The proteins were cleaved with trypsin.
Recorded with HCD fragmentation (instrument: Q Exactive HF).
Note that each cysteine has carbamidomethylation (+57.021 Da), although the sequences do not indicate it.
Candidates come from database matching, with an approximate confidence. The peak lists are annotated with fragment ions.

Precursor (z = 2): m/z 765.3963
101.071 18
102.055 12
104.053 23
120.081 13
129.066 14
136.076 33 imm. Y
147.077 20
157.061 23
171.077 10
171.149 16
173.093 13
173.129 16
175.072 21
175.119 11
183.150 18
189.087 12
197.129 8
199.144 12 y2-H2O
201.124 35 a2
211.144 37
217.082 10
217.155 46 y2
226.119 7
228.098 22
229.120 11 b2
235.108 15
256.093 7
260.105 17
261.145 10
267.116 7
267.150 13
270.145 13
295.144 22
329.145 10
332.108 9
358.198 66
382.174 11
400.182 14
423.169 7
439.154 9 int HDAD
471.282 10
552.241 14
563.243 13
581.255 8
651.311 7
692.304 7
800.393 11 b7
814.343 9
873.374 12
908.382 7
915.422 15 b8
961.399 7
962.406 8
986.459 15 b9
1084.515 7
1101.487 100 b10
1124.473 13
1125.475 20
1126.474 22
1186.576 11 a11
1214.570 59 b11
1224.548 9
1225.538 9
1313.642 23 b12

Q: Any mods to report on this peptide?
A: The answer is no.

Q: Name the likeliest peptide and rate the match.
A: DIASYLHDADIVVV
Certainty: 99%
Also possible: none

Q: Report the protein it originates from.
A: C-1-tetrahydrofolate synthase, cytoplasmic (ADE3, P07245), residues 198 to 211.

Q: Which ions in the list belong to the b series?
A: b2, b7, b8, b9, b10, b11 and b12.

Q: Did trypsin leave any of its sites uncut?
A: Missed sites: 0.

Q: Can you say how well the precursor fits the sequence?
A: Computed m/z 765.3959, giving +0.5 ppm error.